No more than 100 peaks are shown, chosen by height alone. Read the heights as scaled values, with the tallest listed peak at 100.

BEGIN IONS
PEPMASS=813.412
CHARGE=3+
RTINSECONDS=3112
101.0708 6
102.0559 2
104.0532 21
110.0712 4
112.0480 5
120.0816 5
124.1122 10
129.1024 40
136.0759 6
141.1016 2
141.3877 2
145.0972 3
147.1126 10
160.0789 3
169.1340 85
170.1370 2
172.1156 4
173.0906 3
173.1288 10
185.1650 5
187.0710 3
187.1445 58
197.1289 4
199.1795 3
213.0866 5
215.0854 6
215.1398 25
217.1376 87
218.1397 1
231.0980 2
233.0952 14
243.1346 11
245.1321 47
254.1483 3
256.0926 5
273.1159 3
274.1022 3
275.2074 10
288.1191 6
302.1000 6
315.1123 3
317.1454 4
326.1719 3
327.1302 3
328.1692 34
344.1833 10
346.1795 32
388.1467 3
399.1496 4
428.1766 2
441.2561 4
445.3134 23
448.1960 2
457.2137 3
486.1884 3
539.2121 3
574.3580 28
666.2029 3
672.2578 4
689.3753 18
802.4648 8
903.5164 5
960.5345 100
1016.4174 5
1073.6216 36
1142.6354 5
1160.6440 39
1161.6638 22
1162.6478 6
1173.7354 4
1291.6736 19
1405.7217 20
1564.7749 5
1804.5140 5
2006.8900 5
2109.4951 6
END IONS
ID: IMTIETADSANMSIGTIDEGLKK
Match probability: 0.99
Chemical formula: C102H176N26O38S2
Bonds covered: 14 of 22
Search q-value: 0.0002
Source protein: Flagellin (TPE_2205, S6A8Z3)
Location: 181-203
Order not shown by the fragments: I1-M2, I4-A10, G20-L21
Labelled peaks: 102.0559 is imm E, 104.0532 is imm M, 129.1024 is y1-H2O, 145.0972 is int. TA-CO, 147.1126 is y1, 173.0906 is int. TA, 187.0710 is int. AD, 187.1445 is int. TI-CO, 197.1289 is int. TI-H2O, 213.0866 is int. ET-H2O, 215.0854 is int. MT-H2O, 215.1398 is int. TI, 217.1376 is a2, 218.1397 is a2+i, 231.0980 is int. ET, 233.0952 is int. MT, 243.1346 is int. IE, 245.1321 is b2, 256.0926 is int. ADS-H2O, 274.1022 is int. ADS, 275.2074 is y2, 288.1191 is int. TAD, 302.1000 is int. DEG, 326.1719 is int. TIE-H2O, 328.1692 is b3-H2O, 344.1833 is int. TIE, 346.1795 is b3, 388.1467 is int. DSAN, 441.2561 is b4-H2O, 445.3134 is y4, 574.3580 is y5, 689.3753 is y6, 802.4648 is y7, 903.5164 is y8, 960.5345 is y9, 1073.6216 is y10, 1142.6354 is y11-H2O, 1160.6440 is y11, 1291.6736 is y12, 1405.7217 is y13

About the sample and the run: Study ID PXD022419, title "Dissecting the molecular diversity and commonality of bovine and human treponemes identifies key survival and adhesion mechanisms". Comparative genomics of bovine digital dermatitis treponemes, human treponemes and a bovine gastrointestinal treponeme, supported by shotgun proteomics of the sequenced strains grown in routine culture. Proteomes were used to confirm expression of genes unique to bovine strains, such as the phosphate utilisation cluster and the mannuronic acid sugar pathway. Experimental condition: organism: Treponema pedis; material: cell pellet. Peptides were produced with trypsin as the protease. For these measurements the instrument was Q Exactive.